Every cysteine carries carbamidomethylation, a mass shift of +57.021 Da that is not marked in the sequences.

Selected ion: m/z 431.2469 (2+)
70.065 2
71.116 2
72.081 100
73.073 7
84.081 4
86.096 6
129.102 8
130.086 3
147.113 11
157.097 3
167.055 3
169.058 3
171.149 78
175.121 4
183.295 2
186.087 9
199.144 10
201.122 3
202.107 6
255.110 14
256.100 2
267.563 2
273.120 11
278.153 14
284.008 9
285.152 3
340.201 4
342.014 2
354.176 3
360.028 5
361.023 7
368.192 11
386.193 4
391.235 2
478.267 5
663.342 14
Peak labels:
147.113,y1
278.153,y2
391.235,y3
478.267,y4
663.342,y6
199.144,b2
129.102,y1-H2O
130.086,y1-NH3
171.149,a2
157.097,internal VG
186.087,internal GQ
201.122,internal SI
255.110,internal GQS-H2O
273.120,internal GQS
285.152,internal VGQ
72.081,imm(V)
84.081,imm(K-NH3)
86.096,imm(L/I)
First choice: VVGQSIMK
Est. probability: 99%
Modified residues: none | Intensity explained: 79% | Protein's organism: Streptococcus pneumoniae | Precursor neutral mass: 860.479 Da | Stretches of unproven order: G3-Q4

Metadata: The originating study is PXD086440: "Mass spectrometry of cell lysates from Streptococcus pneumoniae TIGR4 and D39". Species in the dataset: Streptococcus pneumoniae TIGR4 and Streptococcus pneumoniae D39. Filtered lysates separated on Superdex 75 SEC; fractions 4-5 concentrated (10 kDa cutoff), run on 12% SDS-PAGE, Coomassie-stained bands excised and trypsin-digested; LC-MS/MS on Q Exactive HF. Digestion was done with trypsin. Instrument | Q Exactive HF.